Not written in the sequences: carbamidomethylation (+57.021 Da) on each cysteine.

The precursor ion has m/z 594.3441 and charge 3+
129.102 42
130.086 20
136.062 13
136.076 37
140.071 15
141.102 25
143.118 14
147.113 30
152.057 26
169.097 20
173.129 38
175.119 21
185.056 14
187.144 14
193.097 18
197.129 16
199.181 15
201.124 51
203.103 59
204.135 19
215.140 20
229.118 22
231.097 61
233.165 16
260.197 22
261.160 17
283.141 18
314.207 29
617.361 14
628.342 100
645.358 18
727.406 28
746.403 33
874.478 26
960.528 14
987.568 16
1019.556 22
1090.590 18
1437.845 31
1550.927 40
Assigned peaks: b2 231.097 | a2 203.103 | y1-H2O 129.102 | y14 1550.927 | y13 1437.845 | y1 147.113 | y2 260.197 | y1-NH3 130.086
Interpretation: TELLQRPGIEDVAVLK, good, 90%
Modifications: none; Elemental formula: C79H137N21O25; Precursor error: +0.6 ppm; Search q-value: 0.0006; From protein: Early endosome antigen 1 (Eea1, Q8BL66); Protein positions: 212-227; Organism: Mus musculus; Residues the ladder does not order: T1-E2, L4-V14

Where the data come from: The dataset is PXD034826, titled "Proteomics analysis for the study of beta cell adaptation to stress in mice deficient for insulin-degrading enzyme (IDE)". The material is from Mus musculus. Recorded for this sample: strain: NOD; material: pancreatic islets. Proteins were digested with trypsin. The experiment used timsTOF as its mass spectrometer. The software merged each recognised isotope cluster into one peak at charge 1.